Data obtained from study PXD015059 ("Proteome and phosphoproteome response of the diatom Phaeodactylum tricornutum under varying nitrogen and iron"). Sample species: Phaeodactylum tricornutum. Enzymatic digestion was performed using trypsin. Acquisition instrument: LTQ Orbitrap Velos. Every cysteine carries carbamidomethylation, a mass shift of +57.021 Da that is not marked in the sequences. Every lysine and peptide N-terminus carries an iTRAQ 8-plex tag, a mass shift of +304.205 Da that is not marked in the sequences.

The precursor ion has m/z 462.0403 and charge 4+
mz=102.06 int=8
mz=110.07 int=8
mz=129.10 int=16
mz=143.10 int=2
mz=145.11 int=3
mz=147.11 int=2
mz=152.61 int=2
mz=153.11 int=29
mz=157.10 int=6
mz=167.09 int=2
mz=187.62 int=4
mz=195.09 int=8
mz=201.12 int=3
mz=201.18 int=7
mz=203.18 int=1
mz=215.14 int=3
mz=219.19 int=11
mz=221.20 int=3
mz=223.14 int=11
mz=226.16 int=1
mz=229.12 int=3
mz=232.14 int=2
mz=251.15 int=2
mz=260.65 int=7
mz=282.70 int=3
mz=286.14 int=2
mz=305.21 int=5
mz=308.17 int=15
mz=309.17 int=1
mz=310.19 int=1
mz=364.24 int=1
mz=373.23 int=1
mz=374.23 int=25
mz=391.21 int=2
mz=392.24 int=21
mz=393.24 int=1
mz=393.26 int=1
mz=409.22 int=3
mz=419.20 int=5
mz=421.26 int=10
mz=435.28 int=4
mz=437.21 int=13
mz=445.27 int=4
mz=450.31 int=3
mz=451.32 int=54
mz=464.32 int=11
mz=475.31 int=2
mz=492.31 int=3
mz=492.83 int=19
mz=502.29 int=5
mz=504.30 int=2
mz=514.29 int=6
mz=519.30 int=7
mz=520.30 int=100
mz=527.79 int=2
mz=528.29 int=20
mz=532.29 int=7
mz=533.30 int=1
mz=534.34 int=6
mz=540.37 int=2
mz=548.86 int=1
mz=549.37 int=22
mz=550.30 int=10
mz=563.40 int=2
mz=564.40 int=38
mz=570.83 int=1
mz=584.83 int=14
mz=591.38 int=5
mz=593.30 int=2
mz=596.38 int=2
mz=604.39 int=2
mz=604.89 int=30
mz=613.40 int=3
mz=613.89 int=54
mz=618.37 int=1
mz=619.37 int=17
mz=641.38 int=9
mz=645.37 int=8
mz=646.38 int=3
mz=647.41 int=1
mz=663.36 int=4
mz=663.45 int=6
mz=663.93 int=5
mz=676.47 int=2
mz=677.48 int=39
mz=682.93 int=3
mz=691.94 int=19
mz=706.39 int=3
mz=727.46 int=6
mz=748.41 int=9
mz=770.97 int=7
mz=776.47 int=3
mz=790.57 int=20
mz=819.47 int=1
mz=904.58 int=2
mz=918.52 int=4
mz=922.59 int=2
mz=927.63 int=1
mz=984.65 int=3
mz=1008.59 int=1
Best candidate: SAGVELGHILLK [very strong]
Mods: only the fixed ones | Formula: C70[13C]14H145N21[15N]2O22 | Calculated mass: 1844.1345 Da | Precursor mass error: -1.3 ppm | Intensity explained: 73% | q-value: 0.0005 | Measured neutral mass: 1844.132 Da
Peak assignments: 451.32 is y1, 226.16 is y1^2, 564.40 is y2, 282.70 is y2^2, 677.48 is y3, 790.57 is y4, 927.63 is y5, 464.32 is y5^2, 984.65 is y6, 492.83 is y6^2, 549.37 is y7^2, 613.89 is y8^2, 691.94 is y10^2, 727.46 is y11^2, 392.24 is b1, 520.30 is b3, 619.37 is b4, 748.41 is b5, 918.52 is b7, 528.29 is b8^2, 584.83 is b9^2, 641.38 is b10^2, 604.89 is y8-H2O^2, 682.93 is y10-H2O^2, 445.27 is b2-H2O, 502.29 is b3-H2O, 435.28 is a2, 492.31 is a3, 591.38 is a4, 129.10 is GV-CO internal, 157.10 is GV internal, 167.09 is GH-CO internal, 195.09 is GH internal, 201.12 is VE-CO internal, 229.12 is VE internal, 251.15 is HI internal, 286.14 is GVE internal, 308.17 is LGH internal, 421.26 is LGHI internal, 437.21 is ELGH internal, 102.06 is imm E, 110.07 is imm H, 305.21 is intact tag